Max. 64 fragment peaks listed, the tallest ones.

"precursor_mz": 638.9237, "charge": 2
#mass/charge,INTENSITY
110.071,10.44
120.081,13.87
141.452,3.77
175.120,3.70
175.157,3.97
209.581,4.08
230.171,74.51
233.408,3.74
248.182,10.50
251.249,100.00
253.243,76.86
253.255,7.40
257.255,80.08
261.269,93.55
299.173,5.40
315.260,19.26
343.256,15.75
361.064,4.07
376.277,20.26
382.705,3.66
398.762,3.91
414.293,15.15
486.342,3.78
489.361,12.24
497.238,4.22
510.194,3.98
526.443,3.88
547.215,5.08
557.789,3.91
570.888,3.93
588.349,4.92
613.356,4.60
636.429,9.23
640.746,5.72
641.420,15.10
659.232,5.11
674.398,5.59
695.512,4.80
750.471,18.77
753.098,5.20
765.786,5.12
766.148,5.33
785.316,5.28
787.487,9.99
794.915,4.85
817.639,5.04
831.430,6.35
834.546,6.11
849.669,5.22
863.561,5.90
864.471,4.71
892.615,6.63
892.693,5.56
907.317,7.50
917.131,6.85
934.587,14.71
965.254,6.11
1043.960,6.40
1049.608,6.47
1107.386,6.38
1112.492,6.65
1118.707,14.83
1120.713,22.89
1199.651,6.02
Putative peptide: [TMT6plex]-IALNFIK[TMT6plex] (confidence 50%); or [TMT6plex]-IAINFLK[TMT6plex] (confidence 50%)
Observed mass: 1275.833 Da
Interpreted peaks (best match): 120.081 (immonium F), 230.171 (intact tag), 315.260 (a1), 343.256 (b1), 376.277 (y1), 414.293 (b2), 489.361 (y2), 636.429 (y3), 641.420 (b4), 750.471 (y4), 863.561 (y5), 934.587 (y6)

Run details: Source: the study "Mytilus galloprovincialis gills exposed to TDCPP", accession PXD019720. Sample from Mytilus galloprovincialis. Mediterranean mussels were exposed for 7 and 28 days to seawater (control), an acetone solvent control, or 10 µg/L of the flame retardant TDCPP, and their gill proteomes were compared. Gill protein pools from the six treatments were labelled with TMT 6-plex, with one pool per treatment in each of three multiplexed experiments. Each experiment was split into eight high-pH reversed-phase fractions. Gill proteins extracted in urea/thiourea/CHAPS, pooled (4 gills), acetone-precipitated, reduced, alkylated, trypsin-digested, TMT6plex-labelled, high-pH reversed-phase fractionated (8 fractions); nanoLC-MS/MS on an LTQ Orbitrap Elite. Experimental condition: run type: fraction series; material: gills; mixed conditions: control, solvent control (acetone) and TDCPP 10 µg/L at 7 and 28 days; extract: high pH reversed-phase peptide fraction; fraction: fraction 8. The digesting enzyme was trypsin. What were the spectra measured on? LTQ Orbitrap Elite.